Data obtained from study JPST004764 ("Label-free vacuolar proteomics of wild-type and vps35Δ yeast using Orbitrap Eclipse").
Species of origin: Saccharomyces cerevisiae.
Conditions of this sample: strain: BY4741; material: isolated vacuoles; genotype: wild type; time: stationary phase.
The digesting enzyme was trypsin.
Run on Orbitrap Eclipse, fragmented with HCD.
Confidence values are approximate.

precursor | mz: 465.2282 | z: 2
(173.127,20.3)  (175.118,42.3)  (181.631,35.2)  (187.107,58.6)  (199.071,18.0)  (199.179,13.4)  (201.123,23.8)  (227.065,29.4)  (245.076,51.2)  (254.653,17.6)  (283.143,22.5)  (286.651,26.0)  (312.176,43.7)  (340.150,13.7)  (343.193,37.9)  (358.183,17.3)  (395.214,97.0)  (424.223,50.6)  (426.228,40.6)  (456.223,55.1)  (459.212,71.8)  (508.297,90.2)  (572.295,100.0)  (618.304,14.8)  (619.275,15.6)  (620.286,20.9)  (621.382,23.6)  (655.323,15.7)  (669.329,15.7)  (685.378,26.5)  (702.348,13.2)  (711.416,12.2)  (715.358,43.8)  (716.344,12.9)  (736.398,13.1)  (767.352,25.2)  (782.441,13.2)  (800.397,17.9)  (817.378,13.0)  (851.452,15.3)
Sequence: EDILM[Oxidation]HR, high, 99%
Modified residues: oxidation on M5 | Elemental formula: C38H64N12O13S | Monoisotopic mass: 928.4437 Da | Error: -1.9 ppm | Cleavages seen: 6 of 6 | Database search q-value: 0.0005 | Source protein: Cys-Gly metallodipeptidase DUG1 (DUG1, P43616) | Residues: 307-313 | Organism: Saccharomyces cerevisiae | Precursor neutral mass: 928.442 Da
Assignments: 175.118 -> y1, 227.065 -> b2-H2O, 245.076 -> b2, 254.653 -> y4-CH4SO 2+, 286.651 -> y4 2+, 312.176 -> y2, 340.150 -> b3-H2O, 343.193 -> y5 2+, 395.214 -> y3-CH4SO, 456.223 -> precursor-H2O 2+, 459.212 -> y3, 508.297 -> y4-CH4SO, 572.295 -> y4, 621.382 -> y5-CH4SO, 685.378 -> y5, 800.397 -> y6